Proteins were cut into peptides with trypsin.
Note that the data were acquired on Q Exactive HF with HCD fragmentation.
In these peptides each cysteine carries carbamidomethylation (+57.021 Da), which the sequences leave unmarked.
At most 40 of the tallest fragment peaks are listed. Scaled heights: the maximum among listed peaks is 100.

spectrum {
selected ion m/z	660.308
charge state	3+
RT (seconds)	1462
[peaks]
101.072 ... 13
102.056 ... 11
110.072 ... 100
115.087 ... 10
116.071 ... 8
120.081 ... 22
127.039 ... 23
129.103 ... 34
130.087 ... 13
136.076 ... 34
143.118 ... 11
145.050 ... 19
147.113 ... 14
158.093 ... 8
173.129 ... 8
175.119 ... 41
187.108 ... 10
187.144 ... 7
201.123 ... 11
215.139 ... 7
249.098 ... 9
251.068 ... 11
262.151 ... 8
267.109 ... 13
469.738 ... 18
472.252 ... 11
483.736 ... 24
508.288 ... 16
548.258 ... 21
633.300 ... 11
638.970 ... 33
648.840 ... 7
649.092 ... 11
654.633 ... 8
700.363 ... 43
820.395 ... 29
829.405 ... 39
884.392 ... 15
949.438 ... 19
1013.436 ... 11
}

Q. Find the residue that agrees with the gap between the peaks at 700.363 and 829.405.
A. The difference is 129.042, which corresponds to glutamate (E), residue mass 129.043.

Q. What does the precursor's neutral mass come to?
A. The neutral mass is 1977.902 Da, from (m/z − 1.00728) × 3.

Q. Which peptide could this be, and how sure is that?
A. IRSDIDEHEGGM(ox)DVFSR
Confidence: 99%
Other contenders: none

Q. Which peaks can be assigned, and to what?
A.
ion	m/z
y1 +R	175.119
y2 +S	262.151
y4 +VF	508.288
y8	884.392
y9 +E	1013.436
b4	472.252
b6 +ID	700.363
b7 +E	829.405
b8(2+) +H	483.736
b9(2+) +E	548.258
y1-NH3	158.093
y8-CH4SO	820.395
b8-NH3	949.438
precursor-CH4SO(3+)	638.970
precursor-NH3(3+)	654.633
int(EH-H2O)	249.098
int(EH)	267.109
immonium E	102.056
immonium H	110.072
immonium F	120.081

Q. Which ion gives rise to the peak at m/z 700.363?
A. The ion at m/z 700.363 is b6, corresponding to the first 6 residues (IRSDID), charge 1+.

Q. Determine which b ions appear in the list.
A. b4, b6, b7, b8 and b9.